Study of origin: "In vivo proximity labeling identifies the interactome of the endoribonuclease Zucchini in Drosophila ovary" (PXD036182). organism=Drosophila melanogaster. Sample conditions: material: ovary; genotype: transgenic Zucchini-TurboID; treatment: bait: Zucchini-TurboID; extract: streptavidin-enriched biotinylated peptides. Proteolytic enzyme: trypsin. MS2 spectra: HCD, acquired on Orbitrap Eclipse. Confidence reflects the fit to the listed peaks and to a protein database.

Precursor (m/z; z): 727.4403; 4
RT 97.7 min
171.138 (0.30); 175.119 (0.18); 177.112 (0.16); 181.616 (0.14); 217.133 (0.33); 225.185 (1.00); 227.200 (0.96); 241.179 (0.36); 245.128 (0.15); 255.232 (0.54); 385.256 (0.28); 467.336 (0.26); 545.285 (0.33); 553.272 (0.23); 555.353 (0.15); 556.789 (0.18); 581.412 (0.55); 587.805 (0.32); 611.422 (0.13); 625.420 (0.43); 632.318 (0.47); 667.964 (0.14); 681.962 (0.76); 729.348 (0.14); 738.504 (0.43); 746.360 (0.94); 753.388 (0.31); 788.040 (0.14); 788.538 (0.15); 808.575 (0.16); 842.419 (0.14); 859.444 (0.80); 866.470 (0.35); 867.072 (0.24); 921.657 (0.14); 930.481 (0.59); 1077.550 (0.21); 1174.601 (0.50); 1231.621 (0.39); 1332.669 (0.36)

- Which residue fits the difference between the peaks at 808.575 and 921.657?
  Peak-to-peak difference 113.082; matches leucine or isoleucine (L/I), residue mass 113.084.

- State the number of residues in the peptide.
  27 residues.

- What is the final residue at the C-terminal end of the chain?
  Arginine, R.

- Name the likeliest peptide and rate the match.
  RVVLLKVLASGLLLVTGPFALNSC[+57.0215]PLR
Match confidence: 0.99
Runners-up: none

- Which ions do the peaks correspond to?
  y1 at 175.119 | int PF-CO at 217.133 | int PF at 245.128 | y3 at 385.256 | y4 at 545.285 | b5 at 581.412 | y10²⁺ at 587.805 | b12²⁺ at 625.420 | y5 at 632.318 | b13²⁺ at 681.962 | b14²⁺ at 738.504 | y6 at 746.360 | b15²⁺ at 788.040 | b15²⁺+i at 788.538 | b7 at 808.575 | y7-NH3 at 842.419 | y7 at 859.444 | b17²⁺ at 867.072 | b8 at 921.657 | y8 at 930.481 | y9 at 1077.550 | y10 at 1174.601 | y11 at 1231.621 | y12 at 1332.669

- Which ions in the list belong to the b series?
  b5, b7, b8, b12, b13, b14, b15 and b17.